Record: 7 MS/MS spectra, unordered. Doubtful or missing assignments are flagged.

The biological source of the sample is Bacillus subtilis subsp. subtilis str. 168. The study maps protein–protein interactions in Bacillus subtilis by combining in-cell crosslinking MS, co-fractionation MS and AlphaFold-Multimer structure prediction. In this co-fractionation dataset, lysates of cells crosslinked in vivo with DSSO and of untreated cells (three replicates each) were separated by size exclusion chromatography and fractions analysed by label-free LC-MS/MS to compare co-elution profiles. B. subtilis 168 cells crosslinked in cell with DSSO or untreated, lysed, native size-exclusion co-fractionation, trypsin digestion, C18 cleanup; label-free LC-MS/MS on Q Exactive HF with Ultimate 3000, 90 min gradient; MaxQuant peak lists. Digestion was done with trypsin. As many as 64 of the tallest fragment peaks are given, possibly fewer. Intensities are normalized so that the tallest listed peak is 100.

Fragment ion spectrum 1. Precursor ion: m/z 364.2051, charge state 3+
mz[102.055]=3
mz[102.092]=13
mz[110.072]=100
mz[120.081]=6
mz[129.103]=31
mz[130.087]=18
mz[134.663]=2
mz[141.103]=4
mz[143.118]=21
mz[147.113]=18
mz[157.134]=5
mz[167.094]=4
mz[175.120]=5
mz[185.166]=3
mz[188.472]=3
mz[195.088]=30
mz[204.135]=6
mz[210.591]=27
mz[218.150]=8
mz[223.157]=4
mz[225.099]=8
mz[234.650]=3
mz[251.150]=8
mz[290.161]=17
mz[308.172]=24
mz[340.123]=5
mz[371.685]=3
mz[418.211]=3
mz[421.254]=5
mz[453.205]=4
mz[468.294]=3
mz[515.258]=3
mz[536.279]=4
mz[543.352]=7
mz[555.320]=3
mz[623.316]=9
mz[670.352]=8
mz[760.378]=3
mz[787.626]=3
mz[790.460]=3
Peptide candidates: {"HGILN[Deamidated]SHLAK": 0.99}
Marked peaks: imm. H 110.072, y1-H2O 129.103, y1-NH3 130.087, y1 147.113, a2 167.094, b2 195.088, y2 218.150, int(HL-CO) 223.157, int(SH) 225.099, y4^2 234.650, int(HL) 251.150, b3-H2O 290.161, b3 308.172, int(N[Deamidated]SH) 340.123, b7-H2O^2 371.685, b4 421.254, y4 468.294, b5 536.279, y5 555.320, b6 623.316, y6 670.352, b7 760.378

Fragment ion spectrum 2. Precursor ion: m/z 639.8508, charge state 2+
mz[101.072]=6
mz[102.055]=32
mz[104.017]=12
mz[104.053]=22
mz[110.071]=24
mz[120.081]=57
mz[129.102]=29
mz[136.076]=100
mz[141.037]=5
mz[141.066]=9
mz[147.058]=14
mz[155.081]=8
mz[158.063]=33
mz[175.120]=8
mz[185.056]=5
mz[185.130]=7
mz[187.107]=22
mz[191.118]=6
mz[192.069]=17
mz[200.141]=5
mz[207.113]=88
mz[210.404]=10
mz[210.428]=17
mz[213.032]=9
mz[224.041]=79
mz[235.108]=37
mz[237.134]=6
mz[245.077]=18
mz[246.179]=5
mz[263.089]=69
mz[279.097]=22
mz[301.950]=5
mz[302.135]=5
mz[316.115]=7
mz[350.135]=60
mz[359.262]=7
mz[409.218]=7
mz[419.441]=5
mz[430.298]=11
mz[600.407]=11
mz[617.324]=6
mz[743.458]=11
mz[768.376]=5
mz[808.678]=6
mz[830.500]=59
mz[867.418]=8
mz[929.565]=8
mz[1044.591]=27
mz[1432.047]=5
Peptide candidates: {"AYDVSE[Methyl]AVALVK": 0.90}
Marked peaks: y1-H2O 129.102, imm. Y 136.076, int(AL) 185.130, int(VS) 187.107, a2 207.113, b2 235.108, y2 246.179, int(YD) 279.097, int(DVS) 302.135, b3 350.135, y3 359.262, y4 430.298, y6 600.407, y7 743.458, y8 830.500, y9 929.565, y10 1044.591

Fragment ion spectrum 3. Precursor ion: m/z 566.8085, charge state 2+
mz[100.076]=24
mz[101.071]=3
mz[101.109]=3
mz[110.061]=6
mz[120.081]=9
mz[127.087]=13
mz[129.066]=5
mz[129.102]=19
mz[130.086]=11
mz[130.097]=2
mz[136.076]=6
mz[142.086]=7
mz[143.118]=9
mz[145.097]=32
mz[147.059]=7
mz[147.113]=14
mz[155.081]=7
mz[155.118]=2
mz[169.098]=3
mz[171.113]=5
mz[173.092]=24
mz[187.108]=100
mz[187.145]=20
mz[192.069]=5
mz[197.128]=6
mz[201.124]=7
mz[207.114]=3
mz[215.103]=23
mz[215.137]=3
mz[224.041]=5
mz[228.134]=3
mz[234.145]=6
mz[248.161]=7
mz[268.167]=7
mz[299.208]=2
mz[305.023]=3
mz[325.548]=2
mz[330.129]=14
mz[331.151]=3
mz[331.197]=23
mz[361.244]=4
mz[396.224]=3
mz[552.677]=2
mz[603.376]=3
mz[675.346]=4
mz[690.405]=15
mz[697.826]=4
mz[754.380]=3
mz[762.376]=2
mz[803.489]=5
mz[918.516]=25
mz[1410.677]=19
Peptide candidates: {"DVDLSVE[Methyl]LTK": 0.85}
Marked peaks: imm. K 101.109, y1-H2O 129.102, y1-NH3 130.086, y1 147.113, a2 187.108, int(LT-CO) 187.145, int(LT-H2O) 197.128, int(LS) 201.124, b2 215.103, int(LT) 215.137, y2 248.161, b3 330.129, y3 361.244, y5 603.376, y6 690.405, y7 803.489, y8 918.516

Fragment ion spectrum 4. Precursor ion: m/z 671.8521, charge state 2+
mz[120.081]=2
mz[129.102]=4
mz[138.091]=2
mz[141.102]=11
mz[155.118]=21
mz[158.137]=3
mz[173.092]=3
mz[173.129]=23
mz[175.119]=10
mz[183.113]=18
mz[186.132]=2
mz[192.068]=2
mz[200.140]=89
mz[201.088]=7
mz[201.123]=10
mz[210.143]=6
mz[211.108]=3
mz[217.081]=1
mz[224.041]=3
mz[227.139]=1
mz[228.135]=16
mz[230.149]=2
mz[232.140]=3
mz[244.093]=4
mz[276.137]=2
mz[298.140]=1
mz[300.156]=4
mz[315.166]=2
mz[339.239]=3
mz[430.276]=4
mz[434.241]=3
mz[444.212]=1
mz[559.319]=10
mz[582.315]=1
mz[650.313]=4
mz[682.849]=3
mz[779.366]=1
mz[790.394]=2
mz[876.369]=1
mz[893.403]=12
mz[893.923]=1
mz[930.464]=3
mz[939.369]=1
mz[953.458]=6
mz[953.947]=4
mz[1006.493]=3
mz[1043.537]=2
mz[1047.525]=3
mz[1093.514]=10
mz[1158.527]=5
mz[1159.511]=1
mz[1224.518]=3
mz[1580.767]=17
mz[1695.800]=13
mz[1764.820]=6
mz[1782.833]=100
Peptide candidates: {"AEVLENLNLN[Deamidated]GR": 0.15, "AEVLEN[Deamidated]LNLNGR": 0.15, "AEVLENLN[Deamidated]LNGR": 0.10}
Positional isomers that this scan does not fully resolve.
Marked peaks, assuming the first: a2 173.092, y1 175.119, b2 201.088, y2 232.140, b3 300.156, y8 930.464

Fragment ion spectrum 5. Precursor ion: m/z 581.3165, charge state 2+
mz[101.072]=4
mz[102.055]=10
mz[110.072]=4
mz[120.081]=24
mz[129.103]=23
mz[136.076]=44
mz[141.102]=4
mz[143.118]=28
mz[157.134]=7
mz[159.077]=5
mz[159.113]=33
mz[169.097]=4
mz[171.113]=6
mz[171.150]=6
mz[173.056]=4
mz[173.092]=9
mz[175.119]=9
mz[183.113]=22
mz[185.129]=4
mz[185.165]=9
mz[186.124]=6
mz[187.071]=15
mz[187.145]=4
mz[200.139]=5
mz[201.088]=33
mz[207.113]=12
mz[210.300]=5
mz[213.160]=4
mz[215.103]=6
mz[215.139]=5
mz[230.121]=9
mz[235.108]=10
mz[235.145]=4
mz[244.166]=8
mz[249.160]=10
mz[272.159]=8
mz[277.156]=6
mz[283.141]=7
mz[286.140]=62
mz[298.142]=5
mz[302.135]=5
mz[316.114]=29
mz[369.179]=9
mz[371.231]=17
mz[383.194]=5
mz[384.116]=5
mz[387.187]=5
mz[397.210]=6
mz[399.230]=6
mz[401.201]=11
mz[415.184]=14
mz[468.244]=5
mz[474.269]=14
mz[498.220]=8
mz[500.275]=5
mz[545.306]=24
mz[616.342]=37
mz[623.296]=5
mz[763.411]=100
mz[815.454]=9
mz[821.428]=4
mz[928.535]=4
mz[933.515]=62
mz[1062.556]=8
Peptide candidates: no reliable match

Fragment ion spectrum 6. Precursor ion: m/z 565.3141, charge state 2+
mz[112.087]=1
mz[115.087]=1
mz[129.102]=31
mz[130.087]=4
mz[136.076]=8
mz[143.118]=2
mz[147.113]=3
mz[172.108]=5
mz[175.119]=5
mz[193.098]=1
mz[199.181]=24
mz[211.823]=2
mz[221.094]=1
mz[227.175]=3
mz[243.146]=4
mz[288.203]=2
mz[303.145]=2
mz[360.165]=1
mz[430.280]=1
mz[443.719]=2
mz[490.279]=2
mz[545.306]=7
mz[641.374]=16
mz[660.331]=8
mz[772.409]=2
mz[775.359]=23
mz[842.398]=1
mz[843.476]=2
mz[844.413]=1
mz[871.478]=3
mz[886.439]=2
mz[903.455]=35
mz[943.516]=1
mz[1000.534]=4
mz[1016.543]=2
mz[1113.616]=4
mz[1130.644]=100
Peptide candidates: {"LIKDDNE[Methyl]IR": 0.85}
Marked peaks: imm. R-NH3 112.087, y1 175.119, a2 199.181, b2 227.175, y2 288.203, y7-NH3^2 443.719, y4 545.306, y5 660.331, y6 775.359, y7 903.455, y8 1016.543

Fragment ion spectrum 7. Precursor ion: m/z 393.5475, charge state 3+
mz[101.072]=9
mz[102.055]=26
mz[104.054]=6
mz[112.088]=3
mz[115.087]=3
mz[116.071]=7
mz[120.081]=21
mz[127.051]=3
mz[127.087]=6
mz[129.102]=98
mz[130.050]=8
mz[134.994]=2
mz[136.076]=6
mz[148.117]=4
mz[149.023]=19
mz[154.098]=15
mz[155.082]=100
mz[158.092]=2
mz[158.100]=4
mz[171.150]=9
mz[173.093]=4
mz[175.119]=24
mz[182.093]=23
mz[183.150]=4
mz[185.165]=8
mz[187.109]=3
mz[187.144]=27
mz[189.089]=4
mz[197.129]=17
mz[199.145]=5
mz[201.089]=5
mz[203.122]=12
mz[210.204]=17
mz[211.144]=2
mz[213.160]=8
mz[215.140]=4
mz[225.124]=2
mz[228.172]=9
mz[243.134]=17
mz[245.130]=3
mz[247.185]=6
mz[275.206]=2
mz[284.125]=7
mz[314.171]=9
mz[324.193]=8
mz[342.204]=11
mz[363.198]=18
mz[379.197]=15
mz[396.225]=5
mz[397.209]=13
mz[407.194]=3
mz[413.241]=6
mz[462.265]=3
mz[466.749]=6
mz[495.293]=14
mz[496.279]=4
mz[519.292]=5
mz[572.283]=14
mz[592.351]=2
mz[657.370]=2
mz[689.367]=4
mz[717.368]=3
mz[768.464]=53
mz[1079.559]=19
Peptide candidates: {"VFRNE[Methyl]GVSTR": 0.20, "VFR[Methyl]NEGVSTR": 0.15}
Positional isomers that this scan does not fully resolve.
Marked peaks, assuming the first: imm. R-NH3 112.088, imm. F 120.081, y1-NH3 158.092, y1 175.119, y3 363.198, y4 462.265, y8^2 466.749, y5 519.292, b6 717.368, y9 1079.559